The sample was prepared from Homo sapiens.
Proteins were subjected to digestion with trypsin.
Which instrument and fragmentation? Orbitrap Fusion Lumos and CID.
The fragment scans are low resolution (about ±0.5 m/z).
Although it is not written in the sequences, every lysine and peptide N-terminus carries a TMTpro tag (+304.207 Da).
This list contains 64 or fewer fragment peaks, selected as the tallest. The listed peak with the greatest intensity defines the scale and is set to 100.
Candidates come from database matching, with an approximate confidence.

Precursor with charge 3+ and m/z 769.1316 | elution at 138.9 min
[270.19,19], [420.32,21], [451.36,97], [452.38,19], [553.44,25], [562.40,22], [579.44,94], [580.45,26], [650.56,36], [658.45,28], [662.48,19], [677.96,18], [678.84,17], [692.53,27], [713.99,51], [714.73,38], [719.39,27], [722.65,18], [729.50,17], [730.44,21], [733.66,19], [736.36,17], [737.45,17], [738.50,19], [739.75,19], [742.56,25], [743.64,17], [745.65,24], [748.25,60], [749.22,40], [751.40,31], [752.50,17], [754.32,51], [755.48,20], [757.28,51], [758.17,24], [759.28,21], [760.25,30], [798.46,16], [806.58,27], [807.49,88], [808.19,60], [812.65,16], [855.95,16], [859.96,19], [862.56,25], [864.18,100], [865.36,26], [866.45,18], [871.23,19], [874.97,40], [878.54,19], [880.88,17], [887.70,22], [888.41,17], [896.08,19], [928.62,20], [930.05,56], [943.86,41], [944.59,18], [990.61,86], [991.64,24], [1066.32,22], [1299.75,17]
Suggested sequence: MLLSLQPVLQDAIQK
Confidence: 99%
Modifications: only the fixed ones | Formula: C92[13C]14H183N21[15N]4O28S | Monoisotopic mass: 2304.3736 Da | Precursor mass error: -0.3 ppm | Matched intensity: 40% | Bonds covered: 8 of 14 | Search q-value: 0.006 | Protein: Mediator of RNA polymerase II transcription subunit 13 (MED13, Q9UHV7) | Protein positions: 1281-1295 | Neutral mass: 2304.373 Da | Order not fixed by the main ion series: M1-L3, S4-L5, P7-L9, D11-A12
Annotation:
| m/z | ion |
|---|---|
| 451.36 | y1 |
| 452.38 | y1 isotope |
| 562.40 | y2-NH3 |
| 579.44 | y2 |
| 580.45 | y2 isotope |
| 650.56 | b9²⁺ |
| 658.45 | y9²⁺ |
| 662.48 | b3 |
| 692.53 | y3 |
| 714.73 | b10²⁺ |
| 722.65 | y10²⁺ |
| 798.46 | b12-H2O²⁺ |
| 807.49 | b12²⁺ |
| 862.56 | b5 |
| 864.18 | b13²⁺ |
| 878.54 | y5 |
| 990.61 | b6 |
| 991.64 | b6 isotope |
| 1299.75 | b9 |